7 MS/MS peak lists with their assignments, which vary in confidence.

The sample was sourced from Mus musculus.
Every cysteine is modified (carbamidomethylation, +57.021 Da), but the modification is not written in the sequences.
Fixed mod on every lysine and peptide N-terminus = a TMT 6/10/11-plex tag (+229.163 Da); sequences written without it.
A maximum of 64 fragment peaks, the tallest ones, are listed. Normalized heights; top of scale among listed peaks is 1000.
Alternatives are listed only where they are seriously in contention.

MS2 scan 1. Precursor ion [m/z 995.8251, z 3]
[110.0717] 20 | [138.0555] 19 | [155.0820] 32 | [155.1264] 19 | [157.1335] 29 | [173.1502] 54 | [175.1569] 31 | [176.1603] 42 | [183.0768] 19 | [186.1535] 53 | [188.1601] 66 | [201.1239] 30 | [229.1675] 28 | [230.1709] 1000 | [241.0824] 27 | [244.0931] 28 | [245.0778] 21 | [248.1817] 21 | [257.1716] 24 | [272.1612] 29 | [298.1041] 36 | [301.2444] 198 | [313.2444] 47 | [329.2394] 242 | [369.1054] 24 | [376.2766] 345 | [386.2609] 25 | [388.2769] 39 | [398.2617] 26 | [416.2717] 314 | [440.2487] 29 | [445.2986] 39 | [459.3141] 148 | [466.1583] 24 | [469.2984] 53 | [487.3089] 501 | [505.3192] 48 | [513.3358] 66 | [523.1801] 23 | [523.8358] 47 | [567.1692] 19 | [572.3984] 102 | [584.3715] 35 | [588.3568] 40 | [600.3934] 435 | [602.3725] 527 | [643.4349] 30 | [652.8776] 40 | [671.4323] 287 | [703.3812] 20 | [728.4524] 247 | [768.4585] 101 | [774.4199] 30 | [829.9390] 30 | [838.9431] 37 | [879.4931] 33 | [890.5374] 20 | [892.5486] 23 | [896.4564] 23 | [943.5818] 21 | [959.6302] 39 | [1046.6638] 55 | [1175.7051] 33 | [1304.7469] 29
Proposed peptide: VSALAGPS(ph)SDDENEEESKPEK - 0.55; VSALAGPSS(ph)DDENEEESKPEK - 0.45
Taxon: Mus musculus
Peak annotations (first sequence): y1+ at 376.2766, y2+ at 505.3192, y3+ at 602.3725, y4+ at 959.6302, y5+ at 1046.6638, y5++ at 523.8358, y6+ at 1175.7051, y6++ at 588.3568, y7+ at 1304.7469, y7++ at 652.8776, y9++ at 774.4199, y10++ at 838.9431, y11++ at 896.4564, b1+ at 329.2394, b2+ at 416.2717, b3+ at 487.3089, b4+ at 600.3934, b5+ at 671.4323, b6+ at 728.4524, y10-H2O++ at 829.9390, b2-H2O+ at 398.2617, b3-H2O+ at 469.2984, a1+ at 301.2444, a2+ at 388.2769, a3+ at 459.3141, a4+ at 572.3984, a5+ at 643.4349, internal-GP at 155.0820, internal-EN at 244.0931, internal-DE at 245.0778, internal-SAL at 272.1612, internal-SK at 445.2986, internal-EESK at 703.3812, tag ion at 230.1709

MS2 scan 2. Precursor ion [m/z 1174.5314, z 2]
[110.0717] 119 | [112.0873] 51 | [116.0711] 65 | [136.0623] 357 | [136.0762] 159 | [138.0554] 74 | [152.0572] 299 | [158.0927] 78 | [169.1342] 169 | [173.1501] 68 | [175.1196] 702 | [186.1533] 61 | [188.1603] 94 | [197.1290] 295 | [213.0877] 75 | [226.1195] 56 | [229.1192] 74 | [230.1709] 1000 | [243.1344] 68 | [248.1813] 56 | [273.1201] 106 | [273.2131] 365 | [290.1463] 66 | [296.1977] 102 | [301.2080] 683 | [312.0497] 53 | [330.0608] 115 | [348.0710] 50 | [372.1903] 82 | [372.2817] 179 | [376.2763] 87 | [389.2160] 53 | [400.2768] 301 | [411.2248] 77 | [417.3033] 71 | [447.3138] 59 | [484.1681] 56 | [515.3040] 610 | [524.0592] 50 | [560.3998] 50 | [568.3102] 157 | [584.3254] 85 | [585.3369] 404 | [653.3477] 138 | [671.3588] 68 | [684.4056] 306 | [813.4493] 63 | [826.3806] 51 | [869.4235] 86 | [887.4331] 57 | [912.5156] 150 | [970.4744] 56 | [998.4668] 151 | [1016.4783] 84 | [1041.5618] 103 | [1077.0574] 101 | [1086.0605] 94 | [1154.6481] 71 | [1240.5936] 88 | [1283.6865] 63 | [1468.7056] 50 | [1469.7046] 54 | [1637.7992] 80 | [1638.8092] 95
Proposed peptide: AVDS(ph)SS(ph)EEIEVEVPVVDR - 0.50; AVDSS(ph)S(ph)EEIEVEVPVVDR - 0.40; AVDS(ph)S(ph)SEEIEVEVPVVDR - 0.10
Taxon: Mus musculus
Peak annotations (first sequence): y1+ at 175.1196, y2+ at 290.1463, y3+ at 389.2160, y5+ at 585.3369, y6+ at 684.4056, y7+ at 813.4493, y8+ at 912.5156, y9+ at 1041.5618, y10+ at 1154.6481, y11+ at 1283.6865, b1+ at 301.2080, b2+ at 400.2768, b3+ at 515.3040, y1-NH3+ at 158.0927, y2-NH3+ at 273.1201, y3-NH3+ at 372.1903, y5-NH3+ at 568.3102, b4-H3PO4+ at 584.3254, b5-H3PO4+ at 671.3588, a1+ at 273.2131, a2+ at 372.2817, internal-VP-CO at 169.1342, internal-VP at 197.1290, internal-EV at 229.1192, internal-EI at 243.1344, internal-VPV at 296.1977, internal-PVVD at 411.2248, imm(R-NH3) at 112.0873, tag ion at 230.1709

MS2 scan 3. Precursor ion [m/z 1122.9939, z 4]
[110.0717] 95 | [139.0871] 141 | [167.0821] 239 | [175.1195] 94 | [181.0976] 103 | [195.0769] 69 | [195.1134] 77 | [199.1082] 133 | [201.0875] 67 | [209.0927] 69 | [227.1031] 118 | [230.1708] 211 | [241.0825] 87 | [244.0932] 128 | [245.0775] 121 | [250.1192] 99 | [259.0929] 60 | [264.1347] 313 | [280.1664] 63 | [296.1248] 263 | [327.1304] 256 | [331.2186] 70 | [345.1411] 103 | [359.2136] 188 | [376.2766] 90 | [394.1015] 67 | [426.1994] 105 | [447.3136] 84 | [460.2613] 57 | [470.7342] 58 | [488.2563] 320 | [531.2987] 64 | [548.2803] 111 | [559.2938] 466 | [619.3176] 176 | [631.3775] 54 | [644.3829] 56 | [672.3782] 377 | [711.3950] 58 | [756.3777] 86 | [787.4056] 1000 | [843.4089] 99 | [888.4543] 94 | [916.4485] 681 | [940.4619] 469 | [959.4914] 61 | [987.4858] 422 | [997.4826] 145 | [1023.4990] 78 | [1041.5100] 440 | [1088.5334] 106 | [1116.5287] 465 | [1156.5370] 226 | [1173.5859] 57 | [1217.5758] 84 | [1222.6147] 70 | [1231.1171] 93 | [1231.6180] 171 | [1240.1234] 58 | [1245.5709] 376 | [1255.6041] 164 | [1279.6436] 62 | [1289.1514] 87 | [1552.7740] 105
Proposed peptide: EEALDEAEEPES(ph)PPPPPRS(ph)PS(ph)PEPTVVDTPSHASQSAR - 0.90
Calculated mass: 4487.9288 Da | Mass error: +3.9 ppm | Taxon: Mus musculus
Peak annotations: y1+ at 175.1195, y5+ at 548.2803, y6+ at 619.3176, y7+ at 756.3777, y8+ at 843.4089, y9+ at 940.4619, y9++ at 470.7342, y10+ at 1041.5100, y11+ at 1156.5370, y12+ at 1255.6041, y15+ at 1552.7740, b1+ at 359.2136, b2+ at 488.2563, b3+ at 559.2938, b4+ at 672.3782, b5+ at 787.4056, b6+ at 916.4485, b7+ at 987.4858, b8+ at 1116.5287, b9+ at 1245.5709, y10-H2O+ at 1023.4990, a1+ at 331.2186, a2+ at 460.2613, a3+ at 531.2987, a4+ at 644.3829, a6+ at 888.4543, a7+ at 959.4914, a8+ at 1088.5334, a9+ at 1217.5758, internal-PT-H2O at 181.0976, internal-PP at 195.1134, internal-PT at 199.1082, internal-EA at 201.0875, internal-EP-H2O at 209.0927, internal-EP at 227.1031, internal-EE-H2O at 241.0825, internal-DE at 245.0775, internal-EE at 259.0929, internal-PES(ph) at 394.1015, imm(H) at 110.0717, tag ion at 230.1708

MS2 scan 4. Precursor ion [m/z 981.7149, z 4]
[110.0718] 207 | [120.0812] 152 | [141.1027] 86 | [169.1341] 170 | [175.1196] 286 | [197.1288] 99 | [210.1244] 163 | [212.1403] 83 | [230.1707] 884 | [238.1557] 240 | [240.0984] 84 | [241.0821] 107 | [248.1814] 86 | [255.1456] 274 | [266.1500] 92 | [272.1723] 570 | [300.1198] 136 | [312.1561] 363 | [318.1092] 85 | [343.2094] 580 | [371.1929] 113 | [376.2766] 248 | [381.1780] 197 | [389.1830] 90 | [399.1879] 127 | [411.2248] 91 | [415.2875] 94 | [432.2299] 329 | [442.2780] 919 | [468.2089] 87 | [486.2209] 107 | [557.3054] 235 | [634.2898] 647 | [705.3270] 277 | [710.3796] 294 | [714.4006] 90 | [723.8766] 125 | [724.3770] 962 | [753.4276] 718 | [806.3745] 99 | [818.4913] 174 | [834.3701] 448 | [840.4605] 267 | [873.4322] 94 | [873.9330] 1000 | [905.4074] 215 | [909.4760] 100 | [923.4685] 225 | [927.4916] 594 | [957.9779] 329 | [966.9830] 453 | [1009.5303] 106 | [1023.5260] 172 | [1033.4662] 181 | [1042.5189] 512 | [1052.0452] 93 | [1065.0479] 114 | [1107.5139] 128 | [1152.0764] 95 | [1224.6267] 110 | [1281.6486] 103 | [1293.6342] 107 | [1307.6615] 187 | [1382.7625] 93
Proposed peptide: no confident match

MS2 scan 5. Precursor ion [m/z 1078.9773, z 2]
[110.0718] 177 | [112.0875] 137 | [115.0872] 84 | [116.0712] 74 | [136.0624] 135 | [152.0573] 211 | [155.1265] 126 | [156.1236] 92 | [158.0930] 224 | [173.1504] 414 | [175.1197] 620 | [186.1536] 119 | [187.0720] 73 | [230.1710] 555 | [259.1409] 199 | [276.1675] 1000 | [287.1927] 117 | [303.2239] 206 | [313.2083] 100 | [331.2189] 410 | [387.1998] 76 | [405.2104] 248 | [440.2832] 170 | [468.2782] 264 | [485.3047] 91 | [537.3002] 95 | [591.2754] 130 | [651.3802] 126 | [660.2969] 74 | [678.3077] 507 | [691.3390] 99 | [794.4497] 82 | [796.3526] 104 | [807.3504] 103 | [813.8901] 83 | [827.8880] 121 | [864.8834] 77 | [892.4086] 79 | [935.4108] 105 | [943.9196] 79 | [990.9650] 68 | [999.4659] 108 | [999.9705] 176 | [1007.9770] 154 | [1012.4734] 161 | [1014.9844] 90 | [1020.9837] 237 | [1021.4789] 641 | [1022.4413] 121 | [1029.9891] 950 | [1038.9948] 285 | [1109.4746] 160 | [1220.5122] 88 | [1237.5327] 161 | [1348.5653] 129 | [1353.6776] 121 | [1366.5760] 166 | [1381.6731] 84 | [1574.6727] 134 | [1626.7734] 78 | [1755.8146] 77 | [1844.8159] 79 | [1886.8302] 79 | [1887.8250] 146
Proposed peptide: THS(ph)REQSSQESGEETR - 0.99
Calculated mass: 2155.9334 Da | Mass error: +3.1 ppm | Taxon: Mus musculus
Peak annotations: y1+ at 175.1197, y2+ at 276.1675, y3+ at 405.2104, y5+ at 591.2754, y6+ at 678.3077, y7+ at 807.3504, y8+ at 935.4108, y9+ at 1022.4413, y10+ at 1109.4746, y11+ at 1237.5327, y12+ at 1366.5760, b1+ at 331.2189, b2+ at 468.2782, y1-NH3+ at 158.0930, y2-NH3+ at 259.1409, y3-H2O+ at 387.1998, y6-H2O+ at 660.2969, y11-NH3+ at 1220.5122, y12-H2O+ at 1348.5653, y14-H3PO4++ at 796.3526, y15-H3PO4++ at 864.8834, b3-H3PO4+ at 537.3002, b10-H3PO4+ at 1381.6731, b10-H3PO4++ at 691.3390, b13-H3PO4++ at 827.8880, b14-H3PO4++ at 892.4086, a1+ at 303.2239, a2+ at 440.2832, parent-H3PO4++ at 1029.9891, internal-GE at 187.0720, imm(H) at 110.0718, imm(R-NH3) at 112.0875, tag ion at 230.1710

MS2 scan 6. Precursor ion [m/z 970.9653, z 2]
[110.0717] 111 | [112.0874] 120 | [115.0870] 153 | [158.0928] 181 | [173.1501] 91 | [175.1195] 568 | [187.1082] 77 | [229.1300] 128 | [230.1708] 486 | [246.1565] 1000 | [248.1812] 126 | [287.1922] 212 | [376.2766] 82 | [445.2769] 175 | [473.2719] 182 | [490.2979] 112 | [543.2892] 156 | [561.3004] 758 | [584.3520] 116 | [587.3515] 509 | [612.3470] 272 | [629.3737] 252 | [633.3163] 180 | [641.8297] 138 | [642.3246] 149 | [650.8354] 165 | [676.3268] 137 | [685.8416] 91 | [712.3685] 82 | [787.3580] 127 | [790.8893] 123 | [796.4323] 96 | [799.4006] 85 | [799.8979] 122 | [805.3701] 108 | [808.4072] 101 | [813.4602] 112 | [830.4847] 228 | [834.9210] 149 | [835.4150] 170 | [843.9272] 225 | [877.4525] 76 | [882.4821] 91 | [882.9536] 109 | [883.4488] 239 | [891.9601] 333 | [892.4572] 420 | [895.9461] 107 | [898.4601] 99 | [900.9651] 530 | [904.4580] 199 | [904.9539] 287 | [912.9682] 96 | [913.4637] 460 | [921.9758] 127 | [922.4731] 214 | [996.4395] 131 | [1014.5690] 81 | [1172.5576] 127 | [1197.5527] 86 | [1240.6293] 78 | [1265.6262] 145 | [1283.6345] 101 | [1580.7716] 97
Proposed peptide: GWRPSS(ph)REDSVEAR - 0.90; GWRPS(ph)SREDSVEAR - 0.05
Calculated mass: 1939.9104 Da | Mass error: +2.9 ppm | Taxon: Mus musculus
Peak annotations (first sequence): y1+ at 175.1195, y2+ at 246.1565, y5+ at 561.3004, y6+ at 676.3268, y7+ at 805.3701, b1+ at 287.1922, b2+ at 473.2719, b3+ at 629.3737, b5+ at 813.4602, y1-NH3+ at 158.0928, y2-NH3+ at 229.1300, y5-H2O+ at 543.2892, y7-H2O+ at 787.3580, y12-H3PO4++ at 685.8416, b3-NH3+ at 612.3470, b5-NH3+ at 796.4323, b6-H3PO4+ at 882.4821, b9-H3PO4++ at 641.8297, b12-H3PO4++ at 799.4006, b13-H3PO4++ at 834.9210, a2+ at 445.2769, parent-H3PO4++ at 921.9758, internal-SV at 187.1082, imm(R-NH3) at 112.0874, tag ion at 230.1708, b9-H3PO4++ isotope at 642.3246, b12-H3PO4++ isotope at 799.8979, b13-H3PO4++ isotope at 835.4150, parent-H3PO4++ isotope at 922.4731

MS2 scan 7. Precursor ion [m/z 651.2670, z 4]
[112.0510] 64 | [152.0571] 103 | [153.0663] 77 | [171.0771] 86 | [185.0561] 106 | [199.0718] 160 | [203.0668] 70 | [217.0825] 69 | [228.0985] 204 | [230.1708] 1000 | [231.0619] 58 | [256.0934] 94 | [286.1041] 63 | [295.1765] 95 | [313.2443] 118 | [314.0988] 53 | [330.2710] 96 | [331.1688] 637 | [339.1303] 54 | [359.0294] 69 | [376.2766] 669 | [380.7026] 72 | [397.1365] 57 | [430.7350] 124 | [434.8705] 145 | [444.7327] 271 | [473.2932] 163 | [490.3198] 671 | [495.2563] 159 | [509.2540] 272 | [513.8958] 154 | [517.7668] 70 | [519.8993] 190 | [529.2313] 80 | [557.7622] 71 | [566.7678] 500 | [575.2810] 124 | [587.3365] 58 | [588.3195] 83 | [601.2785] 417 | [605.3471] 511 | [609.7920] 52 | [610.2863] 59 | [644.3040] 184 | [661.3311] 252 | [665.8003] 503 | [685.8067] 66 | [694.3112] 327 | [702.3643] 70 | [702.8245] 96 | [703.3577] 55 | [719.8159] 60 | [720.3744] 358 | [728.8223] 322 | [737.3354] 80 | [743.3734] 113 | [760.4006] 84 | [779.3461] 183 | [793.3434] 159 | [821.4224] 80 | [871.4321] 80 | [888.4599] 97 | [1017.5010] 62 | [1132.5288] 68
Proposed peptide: RCDVQEDS(ph)EGS(ph)ETDDNK - 0.90; RCDVQEDS(ph)EGSET(ph)DDNK - 0.05
Calculated mass: 2601.0345 Da | Mass error: +1.7 ppm | Taxon: Mus musculus
Peak annotations (first sequence): y1+ at 376.2766, y2+ at 490.3198, y3+ at 605.3471, y4+ at 720.3744, y5+ at 821.4224, b3+ at 661.3311, b3++ at 331.1688, b4+ at 760.4006, b4++ at 380.7026, b5+ at 888.4599, b5++ at 444.7327, b6+ at 1017.5010, b6++ at 509.2540, b7+ at 1132.5288, b7++ at 566.7678, y2-NH3+ at 473.2932, y3-H2O+ at 587.3365, y3-NH3+ at 588.3195, y4-H2O+ at 702.3643, b3-NH3+ at 644.3040, b4-NH3+ at 743.3734, b5-NH3+ at 871.4321, b7-H2O++ at 557.7622, b8-H3PO4++ at 601.2785, b9-H3PO4++ at 665.8003, b10-H3PO4++ at 694.3112, internal-TD-H2O at 199.0718, internal-DD-CO at 203.0668, internal-TD at 217.0825, internal-DD at 231.0619, tag ion at 230.1708, y4-H2O+ isotope at 703.3577